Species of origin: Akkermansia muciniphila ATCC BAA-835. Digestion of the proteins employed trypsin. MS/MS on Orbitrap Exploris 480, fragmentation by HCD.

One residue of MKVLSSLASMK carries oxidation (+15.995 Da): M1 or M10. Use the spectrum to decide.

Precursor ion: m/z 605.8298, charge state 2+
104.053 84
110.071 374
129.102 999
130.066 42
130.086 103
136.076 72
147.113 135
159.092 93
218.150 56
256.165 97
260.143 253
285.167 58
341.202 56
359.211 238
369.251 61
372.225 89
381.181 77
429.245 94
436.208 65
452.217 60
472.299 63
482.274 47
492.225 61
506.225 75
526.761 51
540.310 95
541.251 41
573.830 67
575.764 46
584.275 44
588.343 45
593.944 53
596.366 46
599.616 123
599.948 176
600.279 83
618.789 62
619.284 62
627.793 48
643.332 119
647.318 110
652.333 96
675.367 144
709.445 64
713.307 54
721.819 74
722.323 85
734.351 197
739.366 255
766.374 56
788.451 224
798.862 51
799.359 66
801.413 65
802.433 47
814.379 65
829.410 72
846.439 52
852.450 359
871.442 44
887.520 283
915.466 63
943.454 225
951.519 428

Site: M10. Peptide: MKVLSSLASM[Oxidation]K. Compatible with y7 at 739.366, y8 at 852.450 and y9 at 951.519: M10. Not compatible: M1.

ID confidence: almost certain
Marked peaks: {"104.053": "imm(M)", "129.102": "y1-H2O", "130.086": "y1-NH3", "147.113": "y1", "260.143": "b2", "341.202": "b3-H2O", "359.211": "b3", "381.181": "y3", "452.217": "y4", "472.299": "b4", "540.310": "y10^2", "573.830": "parent-CH4SO^2", "652.333": "y6", "675.367": "y7-CH4SO", "739.366": "y7", "788.451": "y8-CH4SO", "852.450": "y8", "887.520": "y9-CH4SO", "951.519": "y9"}
Likely also present: RQPFGGWNHSSMGPGAK, 3+, precursor 605.29. Ions: y2 218.150, b2 285.167, y4 372.225, y5 429.245, b6 643.332, y7 647.318, y8 734.351, b7 829.410, b8 943.454